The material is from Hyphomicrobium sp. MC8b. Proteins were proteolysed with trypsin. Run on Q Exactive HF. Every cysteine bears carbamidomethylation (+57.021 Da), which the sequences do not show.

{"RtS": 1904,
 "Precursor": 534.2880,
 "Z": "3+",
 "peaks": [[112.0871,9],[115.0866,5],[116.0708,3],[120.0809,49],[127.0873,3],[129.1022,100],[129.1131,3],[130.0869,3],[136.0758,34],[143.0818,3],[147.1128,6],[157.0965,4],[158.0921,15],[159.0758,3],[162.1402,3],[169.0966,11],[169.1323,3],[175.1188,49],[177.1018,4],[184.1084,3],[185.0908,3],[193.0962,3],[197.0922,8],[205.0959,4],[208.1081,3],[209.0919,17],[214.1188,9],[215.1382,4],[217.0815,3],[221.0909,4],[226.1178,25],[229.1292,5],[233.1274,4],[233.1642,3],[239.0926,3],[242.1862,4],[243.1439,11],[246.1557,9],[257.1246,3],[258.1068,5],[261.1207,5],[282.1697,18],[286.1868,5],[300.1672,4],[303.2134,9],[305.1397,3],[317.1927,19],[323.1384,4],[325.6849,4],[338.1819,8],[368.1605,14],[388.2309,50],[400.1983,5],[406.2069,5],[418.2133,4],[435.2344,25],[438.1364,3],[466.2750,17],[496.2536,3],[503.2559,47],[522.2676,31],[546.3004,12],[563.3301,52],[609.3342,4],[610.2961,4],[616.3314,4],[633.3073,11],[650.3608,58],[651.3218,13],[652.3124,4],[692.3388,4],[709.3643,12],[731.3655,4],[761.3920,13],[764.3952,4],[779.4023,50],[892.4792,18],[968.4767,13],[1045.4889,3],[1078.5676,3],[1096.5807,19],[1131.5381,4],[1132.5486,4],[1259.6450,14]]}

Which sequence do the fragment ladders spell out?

Precursor at m/z 534.2880 and 3+, hence neutral mass 1599.842 Da.

Here is the y series, read from the C-terminus and starting from water plus a proton (19.018):
y1 147.1128: +128.0950 = K
y2 303.2134: +156.1006 = R
y3 466.2750: +163.0616 = Y
y4 563.3301: +97.0551 = P
y5 650.3608: +87.0307 = S
y6 779.4023: +129.0415 = E
y7 892.4792: +113.0769 = L/I
y9 1096.5807: +204.1015 = a mass that would fit F + G
y10 1259.6450: +163.0643 = Y
What is left from the last y ion to MH+: 341.20 = residues not identified by this step

The b ions, taken from the N-terminus, build up from a proton (1.007):
b2 214.1188: +213.1115 = a mass that would fit G + R, or N + V
b(n) 709.3643: +495.2455 = residues not identified by this step

Between the cleavages of b 214.1188 and y 1259.6450, by the precursor mass: 128.09 = K

Together the steps give (213.1115 Da)KY(204.1015 Da)LESPYRK, with each open stretch written as its mass. L = Leu or Ile.

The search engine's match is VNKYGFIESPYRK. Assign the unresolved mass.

The gap of 213.1115 is VN, calculated 213.111.
The gap of 204.1015 is GF, calculated 204.090.
Peptide mass: 1599.841 Da (calculated).

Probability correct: 0.99
Identified fragments: 112.0871 is imm(R-NH3), 120.0809 is imm(F), 129.1022 is y1-H2O, 129.1131 is imm(R), 130.0869 is y1-NH3, 136.0758 is imm(Y), 147.1128 is y1, 197.0922 is b2-NH3, 214.1188 is b2, 282.1697 is y4 2+, 286.1868 is y2-NH3, 303.2134 is y2, 325.6849 is y5 2+, 368.1605 is int YGF, 406.2069 is int NKY, 466.2750 is y3, 496.2536 is int KYGF, 546.3004 is y4-NH3, 563.3301 is y4, 650.3608 is y5, 692.3388 is b6-NH3, 709.3643 is b6, 761.3920 is y6-H2O, 779.4023 is y6, 892.4792 is y7, 1078.5676 is y9-H2O, 1096.5807 is y9, 1259.6450 is y10